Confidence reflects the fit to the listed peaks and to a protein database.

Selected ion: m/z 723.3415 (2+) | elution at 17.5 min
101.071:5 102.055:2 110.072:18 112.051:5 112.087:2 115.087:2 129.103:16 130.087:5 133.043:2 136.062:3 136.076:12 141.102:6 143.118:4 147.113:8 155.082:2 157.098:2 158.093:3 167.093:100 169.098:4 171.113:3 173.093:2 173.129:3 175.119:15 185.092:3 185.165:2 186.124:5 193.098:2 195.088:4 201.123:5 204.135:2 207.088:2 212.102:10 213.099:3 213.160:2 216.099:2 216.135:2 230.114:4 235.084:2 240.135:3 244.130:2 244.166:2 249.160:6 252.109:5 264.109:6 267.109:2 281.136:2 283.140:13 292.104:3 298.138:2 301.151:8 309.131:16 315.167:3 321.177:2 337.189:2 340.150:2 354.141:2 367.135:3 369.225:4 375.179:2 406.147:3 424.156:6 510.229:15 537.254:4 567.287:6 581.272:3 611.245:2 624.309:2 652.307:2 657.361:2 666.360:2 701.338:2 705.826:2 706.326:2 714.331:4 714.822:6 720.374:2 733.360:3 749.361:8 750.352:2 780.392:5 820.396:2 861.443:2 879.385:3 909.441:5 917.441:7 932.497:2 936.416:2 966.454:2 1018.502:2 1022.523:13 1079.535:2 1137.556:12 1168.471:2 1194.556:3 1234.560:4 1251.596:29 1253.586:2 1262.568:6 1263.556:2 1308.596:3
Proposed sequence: (+57.02)-HNDLENVGYTAR (tentative, 45%); alternatively H(+57.02)NDLENVGYTAR (tentative, 45%)
Matched peaks (first sequence): 102.055 imm(E), 110.072 imm(H), 112.087 imm(R-NH3), 129.103 internal VG-CO, 136.076 imm(Y), 155.082 internal TA-H2O, 157.098 internal VG, 158.093 y_1-NH3, 167.093 a_1, 173.093 internal TA, 175.119 y_1, 195.088 b_1, 281.136 a_2, 292.104 b_2-NH3, 309.131 b_2, 406.147 b_3-H2O, 424.156 b_3, 567.287 y_5, 666.360 y_6, 714.331 prec-H2O++, 714.822 prec-NH3++, 780.392 y_7, 879.385 b_7, 909.441 y_8, 936.416 b_8, 1022.523 y_9, 1137.556 y_10, 1234.560 y_11-NH3, 1251.596 y_11

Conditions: Sample origin: Methylomonas sp. The sample: strain: DH-1; material: cells; medium: nitrate mineral salts medium with 20% methane. Protease for the digest: trypsin. Data were collected with HCD fragmentation on Q Exactive Plus.